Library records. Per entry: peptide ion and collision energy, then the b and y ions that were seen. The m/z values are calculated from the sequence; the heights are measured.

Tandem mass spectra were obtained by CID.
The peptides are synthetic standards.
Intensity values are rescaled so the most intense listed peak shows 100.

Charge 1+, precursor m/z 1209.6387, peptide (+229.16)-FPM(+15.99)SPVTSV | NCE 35
377.239 7% [b1]
474.291 2% [b2]
502.287 10% [y5]
589.319 9% [y6]
621.327 8% [b3]
708.359 23% [b4]
833.407 100% [y8]
904.480 29% [b6]
1005.528 29% [b7]
1092.560 33% [b8]

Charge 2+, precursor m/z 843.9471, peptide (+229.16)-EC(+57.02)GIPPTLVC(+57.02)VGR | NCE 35
331.209 2% [y3]
359.213 5% [b1]
491.239 5% [y4]
499.776 1% [y9^2]
519.243 6% [b2]
576.265 31% [b3]
590.308 2% [y5]
689.349 60% [b4]
703.392 2% [y6]
786.402 3% [b5]
804.440 2% [y7]
901.492 6% [y8]
984.502 3% [b7]
998.545 100% [y9]
1097.586 3% [b8]
1111.629 3% [y10]
1168.651 7% [y11]
1196.655 4% [b9]
1328.681 9% [y12]
1356.685 1% [b10]
1512.775 1% [b12]

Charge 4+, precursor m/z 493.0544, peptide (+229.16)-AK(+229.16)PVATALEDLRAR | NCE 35
175.119 3% [y1]
201.632 1% [y3^2]
246.156 5% [y2]
258.174 100% [y4^2]
301.207 1% [b1]
315.688 17% [y5^2]
329.736 11% [b2^2]
380.209 1% [y6^2]
427.797 5% [b4^2]
436.751 1% [y7^2]
463.315 9% [b5^2]
472.270 3% [y8^2]
513.839 10% [b6^2]
515.341 3% [y4]
522.793 1% [y9^2]
549.358 28% [b7^2]
557.003 4% [y13^3]
558.312 3% [y10^2]
575.354 2% [b12^3]
599.033 5% [b13^3]
605.900 36% [b8^2]
607.846 1% [y11^2]
630.368 1% [y5]
656.373 13% [y12^2]
658.465 2% [b2]
670.421 15% [b9^2]
727.935 75% [b10^2]

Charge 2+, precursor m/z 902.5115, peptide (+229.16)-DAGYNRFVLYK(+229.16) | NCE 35
345.197 2% [b1]
376.276 5% [y1]
539.339 5% [y2]
652.423 5% [y3]
694.898 1% [y9^2]
730.417 100% [y10^2]
750.362 1% [b5]
751.492 3% [y4]
1054.661 1% [y6]
1152.600 2% [b8]
1265.684 2% [b9]
1428.747 2% [b10]
1459.826 3% [y10]

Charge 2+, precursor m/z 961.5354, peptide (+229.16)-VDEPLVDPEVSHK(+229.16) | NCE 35
329.239 3% [b1]
376.276 11% [y1]
444.266 23% [b2]
513.335 8% [y2]
570.317 2% [y8^2]
573.308 18% [b3]
600.367 8% [y3]
675.385 3% [y10^2]
699.435 5% [y4]
783.445 6% [b5]
797.420 1% [y12^2]
828.478 3% [y5]
882.513 13% [b6]
925.530 100% [y6]
997.540 71% [b7]
1040.557 9% [y7]
1139.626 3% [y8]
1223.636 3% [b9]
1252.710 1% [y9]
1322.704 3% [b10]
1349.763 11% [y10]
1478.805 4% [y11]
1546.795 2% [b12]
1593.832 2% [y12]

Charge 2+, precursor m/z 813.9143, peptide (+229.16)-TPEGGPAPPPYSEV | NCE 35
331.218 2% [b1]
557.313 4% [b3]
614.335 2% [b4]
671.356 8% [b5]
691.330 6% [y6]
768.409 1% [b6]
788.383 81% [y7]
839.446 100% [b7]
936.499 4% [b8]
956.472 3% [y9]
1013.494 2% [y10]
1070.515 4% [y11]
1293.668 2% [b11]
1296.611 2% [y13]

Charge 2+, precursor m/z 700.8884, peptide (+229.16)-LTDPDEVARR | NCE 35
343.254 2% [b1]
421.728 2% [y7^2]
444.302 1% [b2]
501.326 3% [y4]
559.329 100% [b3]
613.833 6% [b9^2]
630.368 15% [y5]
656.382 4% [b4]
771.409 16% [b5]
842.448 55% [y7]
900.451 3% [b6]
1058.522 1% [y9]
1226.658 12% [b9]

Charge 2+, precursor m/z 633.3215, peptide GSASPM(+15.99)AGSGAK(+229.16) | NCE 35
303.130 2% [b4]
376.276 10% [y1]
433.734 1% [y7^2]
447.313 4% [y2]
482.260 100% [y8^2]
504.334 16% [y3]
525.776 22% [y9^2]
547.218 3% [b6]
561.295 4% [y10^2]
591.366 9% [y4]
618.255 4% [b7]
648.388 16% [y5]
675.277 2% [b8]
719.425 10% [y6]
762.309 4% [b9]
866.460 2% [y7]
890.367 3% [b11]
963.513 14% [y8]